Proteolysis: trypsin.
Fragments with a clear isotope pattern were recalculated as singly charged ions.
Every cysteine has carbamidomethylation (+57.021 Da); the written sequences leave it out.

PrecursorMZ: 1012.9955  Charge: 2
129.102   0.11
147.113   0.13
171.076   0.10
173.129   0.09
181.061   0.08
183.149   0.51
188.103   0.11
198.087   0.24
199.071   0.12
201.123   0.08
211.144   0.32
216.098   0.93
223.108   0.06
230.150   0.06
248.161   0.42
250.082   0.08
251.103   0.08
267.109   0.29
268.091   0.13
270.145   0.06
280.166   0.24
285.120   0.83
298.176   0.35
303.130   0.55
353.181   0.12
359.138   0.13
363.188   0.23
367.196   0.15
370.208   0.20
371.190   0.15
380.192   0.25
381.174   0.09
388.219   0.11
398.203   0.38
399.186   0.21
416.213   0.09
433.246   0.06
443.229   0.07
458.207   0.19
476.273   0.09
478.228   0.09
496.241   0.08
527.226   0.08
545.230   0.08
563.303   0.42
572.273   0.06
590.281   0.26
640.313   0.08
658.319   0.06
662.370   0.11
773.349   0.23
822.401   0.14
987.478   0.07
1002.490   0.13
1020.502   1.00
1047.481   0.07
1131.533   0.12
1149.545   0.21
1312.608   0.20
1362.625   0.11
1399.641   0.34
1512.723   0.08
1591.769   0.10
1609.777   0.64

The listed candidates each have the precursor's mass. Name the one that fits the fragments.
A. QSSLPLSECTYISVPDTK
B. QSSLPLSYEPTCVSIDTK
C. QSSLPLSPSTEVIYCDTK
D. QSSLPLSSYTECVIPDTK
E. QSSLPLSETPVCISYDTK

Result: B, QSSLPLSYEPTCVSIDTK. Matched b and y ion counts: 10 for A, 16 for B, 10 for C, 10 for D and 10 for E.

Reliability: 99%
Identified fragments: y1 147.11, y2 248.16, y3 363.19, y4 476.27, y5 563.30, y6 662.37, y7 822.40, y9 1020.50, y10 1149.55, y11 1312.61, y12 1399.64, y13 1512.72, y14 1609.78, b2 216.10, b3 303.13, b4 416.21, y1-H2O 129.10, y2-H2O 230.15, y9-H2O 1002.49, y10-H2O 1131.53, y14-H2O 1591.77, b2-H2O 198.09, b2-NH3 199.07, b3-H2O 285.12, b4-H2O 398.20, b4-NH3 399.19, b5-NH3 496.24, b9-H2O 987.48, a2 188.10, a4 388.22, internal SL-CO 173.13, internal LP-CO 183.15, internal SL 201.12, internal LP 211.14, internal SY-CO 223.11, internal SY 251.10, internal SLP-H2O 280.17, internal SLP 298.18, internal PTC 359.14, internal PTCV 458.21, internal PLSYE 590.28, internal PTCVSI 658.32